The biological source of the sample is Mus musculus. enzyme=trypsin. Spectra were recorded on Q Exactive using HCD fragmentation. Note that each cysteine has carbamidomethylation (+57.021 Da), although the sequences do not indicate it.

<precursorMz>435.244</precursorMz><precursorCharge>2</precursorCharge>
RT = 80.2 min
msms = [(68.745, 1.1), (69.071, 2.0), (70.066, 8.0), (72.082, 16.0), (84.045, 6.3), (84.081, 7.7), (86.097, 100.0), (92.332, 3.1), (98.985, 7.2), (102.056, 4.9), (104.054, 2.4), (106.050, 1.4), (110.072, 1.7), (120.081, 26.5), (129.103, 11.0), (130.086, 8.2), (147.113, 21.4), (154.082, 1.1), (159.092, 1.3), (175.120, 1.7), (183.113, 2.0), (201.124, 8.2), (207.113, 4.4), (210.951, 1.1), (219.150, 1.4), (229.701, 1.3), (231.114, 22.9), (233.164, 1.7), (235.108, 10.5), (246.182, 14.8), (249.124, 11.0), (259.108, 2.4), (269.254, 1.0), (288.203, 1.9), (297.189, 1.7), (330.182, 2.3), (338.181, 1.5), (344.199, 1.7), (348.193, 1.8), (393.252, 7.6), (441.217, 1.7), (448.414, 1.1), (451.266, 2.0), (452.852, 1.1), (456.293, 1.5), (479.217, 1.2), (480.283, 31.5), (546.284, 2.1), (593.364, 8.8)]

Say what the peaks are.
72.082: imm. V; 84.045: imm. E-18; 84.081: imm. K-17; 86.097: imm. L/I; 102.056: a1; 120.081: imm. F; 129.103: y1-18; 130.086: y1-17; 147.113: y1; 183.113: internal IS-18; 201.124: internal IS; 207.113: internal SF-28; 235.108: internal SF; 246.182: y2; 249.124: a2; 259.108: b2-18; 297.189: y5^2; 330.182: internal FIS-18; 348.193: internal FIS; 393.252: y3; 480.283: y4; 593.364: y5

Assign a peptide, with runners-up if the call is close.
EFISFVK (very high, 99%)